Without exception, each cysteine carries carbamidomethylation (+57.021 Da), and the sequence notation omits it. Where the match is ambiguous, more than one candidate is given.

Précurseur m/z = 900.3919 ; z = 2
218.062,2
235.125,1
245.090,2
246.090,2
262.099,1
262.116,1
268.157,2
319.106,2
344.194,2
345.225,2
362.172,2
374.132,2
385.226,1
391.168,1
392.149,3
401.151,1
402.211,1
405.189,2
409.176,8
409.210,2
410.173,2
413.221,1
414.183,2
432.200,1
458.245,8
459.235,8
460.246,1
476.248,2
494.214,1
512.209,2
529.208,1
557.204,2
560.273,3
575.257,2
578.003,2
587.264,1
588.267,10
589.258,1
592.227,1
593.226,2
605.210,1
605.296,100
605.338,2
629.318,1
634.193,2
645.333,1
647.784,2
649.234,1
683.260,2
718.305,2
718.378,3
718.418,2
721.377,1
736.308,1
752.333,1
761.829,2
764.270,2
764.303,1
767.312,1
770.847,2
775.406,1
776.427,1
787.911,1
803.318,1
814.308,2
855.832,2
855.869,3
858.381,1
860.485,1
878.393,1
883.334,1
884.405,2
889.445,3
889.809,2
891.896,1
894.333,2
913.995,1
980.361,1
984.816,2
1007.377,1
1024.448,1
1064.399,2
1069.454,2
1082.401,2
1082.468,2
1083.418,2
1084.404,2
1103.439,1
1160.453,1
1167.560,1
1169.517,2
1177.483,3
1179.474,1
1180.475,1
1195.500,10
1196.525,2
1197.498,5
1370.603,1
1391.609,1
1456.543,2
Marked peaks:
- 262.10: y2 +NE
- 409.18: y3 +F
- 605.30: y5 +PV
- 718.38: y6 +I
- 775.41: y7 +G
- 889.45: y8 +N
- 319.11: b3 +TCG
- 592.23: b5 +LC
- 649.23: b6 +G
- 764.27: b7 +D
- 1082.40: b10 +FNG
- 1195.50: b11 +I
- 1391.61: b13 +PV
- 391.17: y3-H2O
- 392.15: y3-NH3
- 588.27: y5-NH3
- 414.18: b4-H2O
- 1007.38: b9-H2O
- 1064.40: b10-H2O
- 1177.48: b11-H2O
- 218.06: internal CG
Leading candidate: TCGLCGDFNGIPVFNE (confidence 0.99)
PTMs: only the fixed ones
Theoretical neutral mass: 1798.7655 Da
Mass error: +2.1 ppm
Matched intensity: 53%
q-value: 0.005
Precursor neutral mass: 1798.769 Da
Residues the ladder does not order: T1-G3, L4-C5, P12-V13, N15-E16

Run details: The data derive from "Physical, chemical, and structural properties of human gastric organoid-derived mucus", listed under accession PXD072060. Species listed for the study: Homo sapiens and Sus scrofa domesticus. The peptides result from digestion with trypsin. MS/MS acquired on Bruker Daltonics timsTOF series.